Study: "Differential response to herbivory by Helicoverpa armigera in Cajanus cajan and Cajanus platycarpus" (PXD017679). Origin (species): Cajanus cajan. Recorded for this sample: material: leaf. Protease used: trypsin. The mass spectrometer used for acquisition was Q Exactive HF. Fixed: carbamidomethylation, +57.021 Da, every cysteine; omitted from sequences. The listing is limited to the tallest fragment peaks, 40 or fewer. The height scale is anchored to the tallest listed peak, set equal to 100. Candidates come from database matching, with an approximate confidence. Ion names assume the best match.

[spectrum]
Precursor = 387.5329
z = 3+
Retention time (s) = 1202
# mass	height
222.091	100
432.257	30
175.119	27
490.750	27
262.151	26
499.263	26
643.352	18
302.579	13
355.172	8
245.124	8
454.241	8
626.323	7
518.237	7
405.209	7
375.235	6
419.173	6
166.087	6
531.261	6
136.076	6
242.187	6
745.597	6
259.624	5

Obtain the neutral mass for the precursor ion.
Evaluating 3 × (m/z − 1.00728) gives 1159.577 Da.

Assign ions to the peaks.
{"175.12": "y1 +R", "262.15": "y2 +S", "375.24": "y3 +I", "432.26": "y4 +G", "643.35": "y6 +PN", "531.26": "y9 2+ +M[Oxidation]RD", "518.24": "b4", "259.62": "b4 2+", "245.12": "y2-NH3", "626.32": "y6-NH3", "499.26": "y9-CH4SO 2+", "454.24": "b4-CH4SO", "419.17": "M[Oxidation]RD internal"}

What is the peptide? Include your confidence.
* VM[Oxidation]RDPNGISR (confidence 0.99)

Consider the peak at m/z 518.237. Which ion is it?
m/z 518.237 = b4; the first 4 residues (VMRD), charge 1+.

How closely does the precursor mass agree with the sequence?
Calculated m/z: 387.5329; error: +0.1 ppm.